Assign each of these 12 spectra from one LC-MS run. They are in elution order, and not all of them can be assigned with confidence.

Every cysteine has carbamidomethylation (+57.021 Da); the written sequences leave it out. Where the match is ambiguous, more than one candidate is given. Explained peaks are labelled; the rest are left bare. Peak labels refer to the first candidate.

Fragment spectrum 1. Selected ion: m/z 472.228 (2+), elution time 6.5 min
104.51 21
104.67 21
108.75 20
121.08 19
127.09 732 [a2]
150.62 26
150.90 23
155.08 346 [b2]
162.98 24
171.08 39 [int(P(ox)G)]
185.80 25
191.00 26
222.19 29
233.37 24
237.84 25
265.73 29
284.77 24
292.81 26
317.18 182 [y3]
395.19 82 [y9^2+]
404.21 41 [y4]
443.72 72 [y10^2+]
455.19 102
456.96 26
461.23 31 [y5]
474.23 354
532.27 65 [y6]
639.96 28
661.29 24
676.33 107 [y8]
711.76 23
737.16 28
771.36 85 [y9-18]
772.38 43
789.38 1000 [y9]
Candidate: GPP(ox)GSAGSP(ox)GK - 0.75
Neutral mass: 942.441 Da

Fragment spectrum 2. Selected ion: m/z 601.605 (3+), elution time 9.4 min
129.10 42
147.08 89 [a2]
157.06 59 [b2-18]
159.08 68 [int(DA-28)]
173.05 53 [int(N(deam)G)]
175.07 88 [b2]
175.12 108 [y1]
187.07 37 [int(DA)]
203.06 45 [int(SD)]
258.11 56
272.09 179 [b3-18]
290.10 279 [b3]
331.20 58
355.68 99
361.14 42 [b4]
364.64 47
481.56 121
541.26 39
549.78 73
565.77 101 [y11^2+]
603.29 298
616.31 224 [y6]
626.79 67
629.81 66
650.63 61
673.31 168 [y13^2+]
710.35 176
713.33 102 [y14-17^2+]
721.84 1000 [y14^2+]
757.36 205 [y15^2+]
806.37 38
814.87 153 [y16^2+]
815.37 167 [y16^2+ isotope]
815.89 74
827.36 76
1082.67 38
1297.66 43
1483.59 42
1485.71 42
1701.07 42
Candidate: SSDAPSQGGERN(deam)GAQQGR - 0.85
Modified residues: deamidation on N12
Chemical formula: C68H111N27O31
Matched intensity: 66%
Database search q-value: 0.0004
Neutral mass: 1801.793 Da

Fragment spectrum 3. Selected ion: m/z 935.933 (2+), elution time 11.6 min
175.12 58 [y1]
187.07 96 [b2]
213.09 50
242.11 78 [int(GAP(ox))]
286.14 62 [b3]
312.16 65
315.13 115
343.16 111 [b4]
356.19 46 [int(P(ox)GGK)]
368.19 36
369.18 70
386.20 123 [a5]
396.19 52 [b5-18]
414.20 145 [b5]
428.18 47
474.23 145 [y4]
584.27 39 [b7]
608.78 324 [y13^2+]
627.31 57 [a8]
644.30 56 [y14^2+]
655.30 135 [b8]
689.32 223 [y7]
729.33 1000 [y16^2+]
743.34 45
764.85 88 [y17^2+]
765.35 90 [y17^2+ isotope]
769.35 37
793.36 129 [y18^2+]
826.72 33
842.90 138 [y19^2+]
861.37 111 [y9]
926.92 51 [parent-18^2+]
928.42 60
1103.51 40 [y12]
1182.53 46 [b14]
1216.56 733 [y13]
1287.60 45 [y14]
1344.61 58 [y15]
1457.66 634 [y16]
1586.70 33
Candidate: GEVGAP(ox)GAP(ox)GGKGDSGAP(ox)GER - 0.75
Neutral mass: 1869.851 Da

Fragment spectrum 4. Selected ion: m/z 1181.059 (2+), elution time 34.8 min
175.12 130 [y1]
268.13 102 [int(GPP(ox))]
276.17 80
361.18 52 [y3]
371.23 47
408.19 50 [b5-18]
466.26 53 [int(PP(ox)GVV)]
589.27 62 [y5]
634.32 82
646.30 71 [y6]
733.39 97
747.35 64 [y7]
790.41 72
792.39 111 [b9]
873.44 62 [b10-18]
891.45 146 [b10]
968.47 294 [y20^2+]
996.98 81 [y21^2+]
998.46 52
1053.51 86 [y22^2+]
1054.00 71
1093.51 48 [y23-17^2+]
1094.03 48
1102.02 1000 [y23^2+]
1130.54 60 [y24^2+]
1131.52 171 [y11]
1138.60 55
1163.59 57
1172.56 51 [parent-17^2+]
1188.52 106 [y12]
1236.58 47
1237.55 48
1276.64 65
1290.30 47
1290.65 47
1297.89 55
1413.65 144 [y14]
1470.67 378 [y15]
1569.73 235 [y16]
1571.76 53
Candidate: TGPP(ox)GPP(ox)GVVGPQGPTGETGPMGER - 0.70
Neutral mass: 2360.103 Da

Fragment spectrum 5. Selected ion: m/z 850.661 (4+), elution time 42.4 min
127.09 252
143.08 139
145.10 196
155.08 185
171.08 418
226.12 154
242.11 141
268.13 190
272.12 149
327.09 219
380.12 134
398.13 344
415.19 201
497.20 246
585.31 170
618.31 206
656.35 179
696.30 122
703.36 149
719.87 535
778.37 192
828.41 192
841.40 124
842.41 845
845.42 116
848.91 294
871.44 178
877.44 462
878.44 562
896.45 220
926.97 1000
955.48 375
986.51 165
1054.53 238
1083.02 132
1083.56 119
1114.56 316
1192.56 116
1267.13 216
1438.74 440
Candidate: not identified
Neutral mass: 3398.615 Da

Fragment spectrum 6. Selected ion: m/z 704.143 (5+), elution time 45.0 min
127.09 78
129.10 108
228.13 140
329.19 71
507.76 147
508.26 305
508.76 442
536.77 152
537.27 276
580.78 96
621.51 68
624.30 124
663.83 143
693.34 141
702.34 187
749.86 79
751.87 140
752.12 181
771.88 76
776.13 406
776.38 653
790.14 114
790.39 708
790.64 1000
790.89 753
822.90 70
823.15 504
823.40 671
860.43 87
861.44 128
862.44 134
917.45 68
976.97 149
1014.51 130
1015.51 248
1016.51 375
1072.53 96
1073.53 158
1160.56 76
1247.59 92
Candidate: no peptide assigned
Neutral mass: 3515.679 Da

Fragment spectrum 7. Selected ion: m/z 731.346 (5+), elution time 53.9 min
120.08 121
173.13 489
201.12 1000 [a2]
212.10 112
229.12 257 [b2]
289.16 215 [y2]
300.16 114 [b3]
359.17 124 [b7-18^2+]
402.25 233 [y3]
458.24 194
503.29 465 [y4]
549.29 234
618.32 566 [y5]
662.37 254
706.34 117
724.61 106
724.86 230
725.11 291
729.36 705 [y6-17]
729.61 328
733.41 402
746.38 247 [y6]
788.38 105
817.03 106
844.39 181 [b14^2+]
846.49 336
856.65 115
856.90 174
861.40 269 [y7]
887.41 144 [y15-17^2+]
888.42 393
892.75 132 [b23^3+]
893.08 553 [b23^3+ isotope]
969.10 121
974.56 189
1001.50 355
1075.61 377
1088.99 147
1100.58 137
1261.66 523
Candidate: DIANSPHELYRNNYATMRPDSTEIDQDTINR at M+3 - 0.65; DIANSPHELYRN(deam)NYATMRPDSTEIDQDTINR at M+2 - 0.10; DIAN(deam)SPHELYRNNYATMRPDSTEIDQDTINR at M+2 - 0.10
The 1 Da shift has two readings: isotope or deamidation.
Neutral mass: 3651.694 Da (M+3 peak)

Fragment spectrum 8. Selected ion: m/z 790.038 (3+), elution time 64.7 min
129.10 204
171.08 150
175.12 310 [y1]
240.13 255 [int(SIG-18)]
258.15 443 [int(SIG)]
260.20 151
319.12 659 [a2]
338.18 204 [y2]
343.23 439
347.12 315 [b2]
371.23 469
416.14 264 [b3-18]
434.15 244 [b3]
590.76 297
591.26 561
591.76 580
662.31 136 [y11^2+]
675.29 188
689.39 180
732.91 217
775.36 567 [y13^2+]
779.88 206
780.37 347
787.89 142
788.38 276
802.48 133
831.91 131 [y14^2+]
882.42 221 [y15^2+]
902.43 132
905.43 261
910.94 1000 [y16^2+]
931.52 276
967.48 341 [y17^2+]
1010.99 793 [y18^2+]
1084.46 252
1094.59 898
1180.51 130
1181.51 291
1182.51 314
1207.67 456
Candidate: CWSIGTIPEACPVRGSEEYR at M+1 - 0.90
Modified residues: only the fixed ones
Chemical formula: C101H155N29O33S2
Matched intensity: 44%
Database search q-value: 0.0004
Neutral mass: 2367.092 Da (M+1 peak)

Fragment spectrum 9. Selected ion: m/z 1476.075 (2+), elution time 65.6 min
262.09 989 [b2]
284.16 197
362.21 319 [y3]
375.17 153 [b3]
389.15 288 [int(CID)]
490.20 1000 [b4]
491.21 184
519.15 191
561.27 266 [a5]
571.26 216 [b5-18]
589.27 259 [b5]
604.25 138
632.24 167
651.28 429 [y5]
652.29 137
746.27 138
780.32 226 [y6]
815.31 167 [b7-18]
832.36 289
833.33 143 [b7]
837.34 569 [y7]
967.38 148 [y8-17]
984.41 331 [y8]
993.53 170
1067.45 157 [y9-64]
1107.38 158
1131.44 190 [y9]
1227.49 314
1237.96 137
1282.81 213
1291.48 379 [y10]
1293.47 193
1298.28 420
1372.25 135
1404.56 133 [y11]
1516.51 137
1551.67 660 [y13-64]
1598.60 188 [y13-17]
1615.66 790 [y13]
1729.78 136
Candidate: TCIDVN(deam)ECDLN(deam)PNICM(ox)FGECENTK - 0.80; TCIDVNECDLN(deam)PNICM(ox)FGECENTK at M+1 - 0.15
Neutral mass: 2950.135 Da

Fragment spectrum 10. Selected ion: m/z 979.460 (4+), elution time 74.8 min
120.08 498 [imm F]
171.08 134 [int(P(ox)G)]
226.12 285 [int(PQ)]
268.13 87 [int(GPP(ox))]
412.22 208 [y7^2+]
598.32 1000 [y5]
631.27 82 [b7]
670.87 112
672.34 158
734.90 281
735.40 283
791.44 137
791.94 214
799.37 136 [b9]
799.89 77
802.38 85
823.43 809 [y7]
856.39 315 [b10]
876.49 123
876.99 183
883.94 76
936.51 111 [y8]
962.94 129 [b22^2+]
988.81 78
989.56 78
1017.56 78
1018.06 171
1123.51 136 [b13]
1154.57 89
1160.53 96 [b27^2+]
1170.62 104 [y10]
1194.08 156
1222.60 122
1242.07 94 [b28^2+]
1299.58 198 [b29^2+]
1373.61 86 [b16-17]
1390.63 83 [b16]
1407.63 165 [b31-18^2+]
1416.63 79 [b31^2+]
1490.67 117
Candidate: GRTGDSGPAGPP(ox)GPP(ox)GPP(ox)GPP(ox)GPPSGGYDFSFLPQPPQEK - 0.30
Neutral mass: 3913.811 Da

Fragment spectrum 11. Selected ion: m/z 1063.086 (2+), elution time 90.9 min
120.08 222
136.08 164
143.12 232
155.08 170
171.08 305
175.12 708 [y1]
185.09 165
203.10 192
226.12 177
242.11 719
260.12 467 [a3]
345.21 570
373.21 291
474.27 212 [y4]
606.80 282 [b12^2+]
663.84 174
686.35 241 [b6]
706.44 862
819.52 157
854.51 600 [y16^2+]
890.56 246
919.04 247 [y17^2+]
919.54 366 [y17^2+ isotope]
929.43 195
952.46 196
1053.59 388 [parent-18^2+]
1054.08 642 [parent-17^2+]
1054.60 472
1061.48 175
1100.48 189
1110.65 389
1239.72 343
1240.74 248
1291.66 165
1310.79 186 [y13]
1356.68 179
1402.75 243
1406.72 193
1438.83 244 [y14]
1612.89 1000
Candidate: ASEELRQAGAQALILVGLER at M+1 - 0.70; ASEELRQAGAQ(deam)ALILVGLER - 0.05
The 1 Da shift has two readings: isotope or deamidation.
Neutral mass: 2124.157 Da (M+1 peak)

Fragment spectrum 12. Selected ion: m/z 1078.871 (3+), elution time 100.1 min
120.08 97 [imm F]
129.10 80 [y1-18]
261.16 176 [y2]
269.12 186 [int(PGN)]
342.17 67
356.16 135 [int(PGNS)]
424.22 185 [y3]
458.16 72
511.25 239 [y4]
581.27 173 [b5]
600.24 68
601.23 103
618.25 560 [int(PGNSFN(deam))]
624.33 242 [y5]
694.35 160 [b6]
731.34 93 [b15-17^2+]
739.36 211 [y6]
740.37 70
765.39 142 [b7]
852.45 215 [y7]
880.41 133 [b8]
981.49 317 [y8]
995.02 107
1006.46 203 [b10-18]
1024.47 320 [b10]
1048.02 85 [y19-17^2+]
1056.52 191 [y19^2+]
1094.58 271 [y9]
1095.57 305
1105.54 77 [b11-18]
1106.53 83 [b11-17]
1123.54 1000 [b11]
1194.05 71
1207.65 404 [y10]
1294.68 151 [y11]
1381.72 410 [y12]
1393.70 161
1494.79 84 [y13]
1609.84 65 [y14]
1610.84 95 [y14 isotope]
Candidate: LSHNELADSGVPGNSFN(deam)ISSLLELDLSYNK - 0.65; LSHNELADSGVPGN(deam)SFNISSLLELDLSYNK - 0.10; LSHNELADSGVPGNSFNISSLLELDLSYNK at M+1 - 0.10
The 1 Da shift has two readings: isotope or deamidation.
Neutral mass: 3233.591 Da

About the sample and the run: Sample origin: Mus musculus. Fibroblast-derived ECM decellularized (Triton X-100, ammonium hydroxide), solubilized in 8 M urea/DTT, deglycosylated, Lys-C/trypsin digested; nanoLC C18 120-min gradient, Orbitrap Velos Pro, data-dependent top-10 HCD. Sample conditions: material: extracellular matrix deposited by neonatal dermal fibroblasts; genotype: wild type; extract: decellularized matrix, urea solubilized, deglycosylated, Lys-C/trypsin digest. Proteolytic enzyme: trypsin. For these measurements the instrument was LTQ Orbitrap Velos.